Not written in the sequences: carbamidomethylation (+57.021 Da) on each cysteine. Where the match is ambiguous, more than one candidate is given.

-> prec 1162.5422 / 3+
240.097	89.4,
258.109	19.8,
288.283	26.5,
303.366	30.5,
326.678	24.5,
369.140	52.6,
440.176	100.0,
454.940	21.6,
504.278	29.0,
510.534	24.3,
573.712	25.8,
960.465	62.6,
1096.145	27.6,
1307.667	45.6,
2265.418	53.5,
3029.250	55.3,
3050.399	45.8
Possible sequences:
1. EQEALGDLGDDFKLNEDTSTFSLNNLDTEVR	toss-up
Precursor neutral mass: 3484.605 Da
Annotated peaks: 504.278 -> y4 | 960.465 -> y8 | 1307.667 -> y11 | 258.109 -> b2 | 240.097 -> b2-H2O | 369.140 -> b3-H2O | 440.176 -> b4-H2O

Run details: The biological material was derived from Schistosoma mansoni. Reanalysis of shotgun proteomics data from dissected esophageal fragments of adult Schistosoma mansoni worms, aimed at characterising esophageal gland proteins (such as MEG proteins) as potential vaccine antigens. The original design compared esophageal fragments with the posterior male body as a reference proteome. Conditions of this sample: material: esophageal fragment of adult worm; time: adult, 45 days after mouse infection. The protease used was trypsin. For these measurements the instrument was Q Exactive HF.